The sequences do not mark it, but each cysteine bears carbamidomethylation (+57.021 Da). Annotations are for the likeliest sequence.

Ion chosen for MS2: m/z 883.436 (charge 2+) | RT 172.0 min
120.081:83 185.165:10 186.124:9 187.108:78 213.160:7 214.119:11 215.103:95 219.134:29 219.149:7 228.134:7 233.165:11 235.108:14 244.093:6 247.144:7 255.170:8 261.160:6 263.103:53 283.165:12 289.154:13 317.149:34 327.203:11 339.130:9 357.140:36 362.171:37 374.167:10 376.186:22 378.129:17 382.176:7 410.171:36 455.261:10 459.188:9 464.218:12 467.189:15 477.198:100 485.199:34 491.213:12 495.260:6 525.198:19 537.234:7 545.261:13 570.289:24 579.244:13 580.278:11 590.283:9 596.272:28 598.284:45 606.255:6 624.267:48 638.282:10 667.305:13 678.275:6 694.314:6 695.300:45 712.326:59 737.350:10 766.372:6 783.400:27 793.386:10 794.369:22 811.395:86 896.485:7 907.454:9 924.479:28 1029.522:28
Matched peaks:
- y2 +IS, 219.134
- y10, 1029.522
- b2 +DV, 215.103
- b3 +F, 362.171
- b4 +D, 477.198
- b5 +F, 624.267
- b6 +I, 737.350
- b4-H2O, 459.188
- b5-H2O, 606.255
- a2, 187.108
- a5, 596.272
- int LNV, 327.203
- int PGSD, 357.140
- int DFI, 376.186
- int FDF, 410.171
- int QLNV, 455.261
- int PGSDQ, 485.199
- int PGSDQL, 598.284
- imm. F, 120.081
Match: DVFDFIPGSDQLNVIS (medium)
Measured neutral mass: 1764.857 Da

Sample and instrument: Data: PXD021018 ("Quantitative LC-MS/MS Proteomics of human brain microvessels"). The sample material stems from Homo sapiens. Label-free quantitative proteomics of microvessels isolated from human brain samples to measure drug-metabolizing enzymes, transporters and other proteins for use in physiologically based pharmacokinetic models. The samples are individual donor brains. Sample details: material: brain microvessels; extract: tryptic peptides (FASP). The protease here was trypsin. Acquisition: HCD on Q Exactive HF.